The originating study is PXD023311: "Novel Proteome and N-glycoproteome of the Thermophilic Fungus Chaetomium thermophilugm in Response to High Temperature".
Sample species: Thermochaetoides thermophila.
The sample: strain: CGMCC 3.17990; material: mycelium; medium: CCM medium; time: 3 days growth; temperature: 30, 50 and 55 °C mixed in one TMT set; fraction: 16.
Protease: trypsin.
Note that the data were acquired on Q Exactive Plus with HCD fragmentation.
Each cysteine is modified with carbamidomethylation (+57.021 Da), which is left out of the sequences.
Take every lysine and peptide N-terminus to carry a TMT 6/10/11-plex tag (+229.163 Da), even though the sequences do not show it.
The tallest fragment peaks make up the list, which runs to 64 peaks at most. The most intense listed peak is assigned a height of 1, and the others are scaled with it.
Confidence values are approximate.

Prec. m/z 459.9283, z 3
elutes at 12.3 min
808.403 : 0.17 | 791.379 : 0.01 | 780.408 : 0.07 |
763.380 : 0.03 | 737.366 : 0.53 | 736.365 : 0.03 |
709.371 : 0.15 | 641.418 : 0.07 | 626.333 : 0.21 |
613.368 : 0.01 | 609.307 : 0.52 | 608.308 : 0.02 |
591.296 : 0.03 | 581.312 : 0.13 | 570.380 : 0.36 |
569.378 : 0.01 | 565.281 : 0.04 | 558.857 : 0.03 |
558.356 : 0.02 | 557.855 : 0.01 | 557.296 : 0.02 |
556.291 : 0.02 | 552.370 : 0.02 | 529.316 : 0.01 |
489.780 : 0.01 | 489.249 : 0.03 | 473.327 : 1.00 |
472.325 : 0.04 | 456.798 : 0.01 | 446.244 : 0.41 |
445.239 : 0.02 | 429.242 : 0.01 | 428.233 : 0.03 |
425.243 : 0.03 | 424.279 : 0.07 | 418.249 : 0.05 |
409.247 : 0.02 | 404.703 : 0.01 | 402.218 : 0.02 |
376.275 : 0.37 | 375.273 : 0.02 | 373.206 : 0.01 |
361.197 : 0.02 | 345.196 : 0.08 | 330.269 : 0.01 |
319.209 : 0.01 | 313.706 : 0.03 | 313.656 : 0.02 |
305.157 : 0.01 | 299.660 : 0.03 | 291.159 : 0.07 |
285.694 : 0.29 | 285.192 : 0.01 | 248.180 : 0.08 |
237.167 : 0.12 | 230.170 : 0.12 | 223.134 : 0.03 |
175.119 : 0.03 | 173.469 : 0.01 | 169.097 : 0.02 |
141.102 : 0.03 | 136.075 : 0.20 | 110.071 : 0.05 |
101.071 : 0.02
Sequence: DTYQAPPK, probability 99%
Elemental formula: C57[13C]8H102N12[15N]2O18
Monoisotopic mass: 1376.7706 Da
Intensity explained: 80%
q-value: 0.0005
Protein: Aconitate hydratase, mitochondrial (CTHT_0048840, G0SB45)
Location: 526-533
Precursor neutral mass: 1376.763 Da
Annotated peaks:
808.403 : 0.17 = b5 | 791.379 : 0.01 = b5-NH3 | 780.408 : 0.07 = a5 |
763.380 : 0.03 = none | 737.366 : 0.53 = b4 | 736.365 : 0.03 = none |
709.371 : 0.15 = a4 | 641.418 : 0.07 = y4 | 626.333 : 0.21 = none |
613.368 : 0.01 = none | 609.307 : 0.52 = b3 | 608.308 : 0.02 = none |
591.296 : 0.03 = b3-H2O | 581.312 : 0.13 = a3 | 570.380 : 0.36 = y3 |
569.378 : 0.01 = none | 565.281 : 0.04 = none | 558.857 : 0.03 = none |
558.356 : 0.02 = none | 557.855 : 0.01 = none | 557.296 : 0.02 = none |
556.291 : 0.02 = none | 552.370 : 0.02 = y3-H2O | 529.316 : 0.01 = none |
489.780 : 0.01 = none | 489.249 : 0.03 = none | 473.327 : 1.00 = y2 |
472.325 : 0.04 = none | 456.798 : 0.01 = none | 446.244 : 0.41 = b2 |
445.239 : 0.02 = none | 429.242 : 0.01 = none | 428.233 : 0.03 = b2-H2O |
425.243 : 0.03 = none | 424.279 : 0.07 = none | 418.249 : 0.05 = a2 |
409.247 : 0.02 = none | 404.703 : 0.01 = none | 402.218 : 0.02 = none |
376.275 : 0.37 = y1 | 375.273 : 0.02 = none | 373.206 : 0.01 = none |
361.197 : 0.02 = none | 345.196 : 0.08 = b1 | 330.269 : 0.01 = none |
319.209 : 0.01 = none | 313.706 : 0.03 = none | 313.656 : 0.02 = none |
305.157 : 0.01 = none | 299.660 : 0.03 = none | 291.159 : 0.07 = none |
285.694 : 0.29 = y3++ | 285.192 : 0.01 = none | 248.180 : 0.08 = none |
237.167 : 0.12 = y2++ | 230.170 : 0.12 = intact tag | 223.134 : 0.03 = none |
175.119 : 0.03 = none | 173.469 : 0.01 = none | 169.097 : 0.02 = AP internal |
141.102 : 0.03 = AP-CO internal | 136.075 : 0.20 = imm(Y) | 110.071 : 0.05 = none |
101.071 : 0.02 = imm(Q)